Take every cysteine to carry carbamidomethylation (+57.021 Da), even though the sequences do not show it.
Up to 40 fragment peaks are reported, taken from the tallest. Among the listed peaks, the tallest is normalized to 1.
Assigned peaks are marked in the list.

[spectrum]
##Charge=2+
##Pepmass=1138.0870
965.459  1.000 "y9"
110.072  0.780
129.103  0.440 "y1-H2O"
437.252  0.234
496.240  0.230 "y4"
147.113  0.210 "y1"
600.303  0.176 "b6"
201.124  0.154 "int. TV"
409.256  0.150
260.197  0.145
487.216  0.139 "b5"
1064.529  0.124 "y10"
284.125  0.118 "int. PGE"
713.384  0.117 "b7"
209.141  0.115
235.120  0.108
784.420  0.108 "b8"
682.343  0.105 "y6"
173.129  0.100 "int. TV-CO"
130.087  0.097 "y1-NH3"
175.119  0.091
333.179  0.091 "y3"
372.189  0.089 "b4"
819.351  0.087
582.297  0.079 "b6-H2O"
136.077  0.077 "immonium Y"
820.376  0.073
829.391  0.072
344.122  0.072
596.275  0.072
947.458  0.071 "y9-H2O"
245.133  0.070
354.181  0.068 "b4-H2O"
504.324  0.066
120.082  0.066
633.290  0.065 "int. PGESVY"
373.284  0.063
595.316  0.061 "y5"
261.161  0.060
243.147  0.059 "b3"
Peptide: GGKEDLLATVNLVPGESVYGEK, probability 0.90
Mods: none
Formula: C100H163N25O35
Calculated mass: 2274.1743 Da
Precursor mass error: -6.5 ppm
Cleavages seen: 13 of 21
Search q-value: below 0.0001
Protein: rRNA 2'-O-methyltransferase fibrillarin (nop-1, Q9HE26)
Position in protein: 95-116
Observed mass: 2274.159 Da
Order not shown by the fragments: G1-K3, T9-L12, P14-E16, G20-E21

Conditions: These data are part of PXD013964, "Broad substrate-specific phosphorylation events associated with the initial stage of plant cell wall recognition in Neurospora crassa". The sample under study is from Neurospora crassa. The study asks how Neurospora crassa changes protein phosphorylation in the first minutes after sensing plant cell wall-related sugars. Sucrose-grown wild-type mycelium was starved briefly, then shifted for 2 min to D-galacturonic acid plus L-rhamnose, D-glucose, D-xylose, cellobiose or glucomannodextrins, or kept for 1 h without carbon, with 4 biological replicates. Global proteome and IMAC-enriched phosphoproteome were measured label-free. Sample details: strain: FGSC 2489; genotype: wild type; medium: Vogel's salts, pre-grown on 2% sucrose; treatment: D-xylose; dose: 2 mM; time: 2 minute. Proteins were subjected to digestion with trypsin. Acquired on Q Exactive.